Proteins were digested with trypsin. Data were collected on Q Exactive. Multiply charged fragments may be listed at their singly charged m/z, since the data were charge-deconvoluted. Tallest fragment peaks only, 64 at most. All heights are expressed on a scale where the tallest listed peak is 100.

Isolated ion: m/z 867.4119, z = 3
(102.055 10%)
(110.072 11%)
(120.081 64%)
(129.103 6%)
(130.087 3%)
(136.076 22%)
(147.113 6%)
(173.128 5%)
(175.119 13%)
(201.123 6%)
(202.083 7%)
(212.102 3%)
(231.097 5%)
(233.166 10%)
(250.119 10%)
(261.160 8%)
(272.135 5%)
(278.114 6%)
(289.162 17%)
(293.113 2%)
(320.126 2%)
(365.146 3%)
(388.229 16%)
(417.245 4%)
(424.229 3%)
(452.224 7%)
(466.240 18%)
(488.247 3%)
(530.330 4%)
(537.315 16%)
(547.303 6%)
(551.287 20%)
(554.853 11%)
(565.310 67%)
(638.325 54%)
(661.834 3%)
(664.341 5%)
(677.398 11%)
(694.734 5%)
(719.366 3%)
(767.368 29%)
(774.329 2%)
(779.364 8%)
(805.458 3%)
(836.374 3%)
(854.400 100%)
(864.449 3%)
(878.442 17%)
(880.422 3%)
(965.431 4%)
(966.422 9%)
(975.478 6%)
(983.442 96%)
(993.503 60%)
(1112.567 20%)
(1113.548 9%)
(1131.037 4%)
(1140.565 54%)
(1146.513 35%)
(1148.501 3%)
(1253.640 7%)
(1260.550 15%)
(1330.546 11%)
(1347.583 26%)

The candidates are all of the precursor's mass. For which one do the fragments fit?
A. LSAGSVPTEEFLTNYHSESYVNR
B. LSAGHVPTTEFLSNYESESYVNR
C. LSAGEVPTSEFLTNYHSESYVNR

B; LSAGHVPTTEFLSNYESESYVNR.

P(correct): 0.99
Assignments: 102.055 is imm E | 110.072 is imm H | 120.081 is imm F | 136.076 is imm Y | 173.128 is a2 | 175.119 is y1 | 201.123 is b2 | 202.083 is int. SN | 231.097 is int. TE | 233.166 is int. FL-CO | 250.119 is int. NY-CO | 261.160 is int. FL | 272.135 is y2-NH3 | 278.114 is int. NY | 289.162 is y2 | 293.113 is int. YE | 365.146 is int. SNY | 388.229 is y3 | 466.240 is b5 | 488.247 is b10-H2O++ | 537.315 is a6 | 547.303 is b6-H2O | 551.287 is y4 | 565.310 is b6 | 638.325 is y5 | 661.834 is b13-H2O++ | 767.368 is y6 | 854.400 is y7 | 864.449 is b9 | 965.431 is y8-H2O | 966.422 is y8-NH3 | 975.478 is b10-H2O | 983.442 is y8 | 993.503 is b10 | 1112.567 is a11 | 1140.565 is b11 | 1146.513 is y9 | 1253.640 is b12 | 1260.550 is y10 | 1330.546 is y11-NH3 | 1347.583 is y11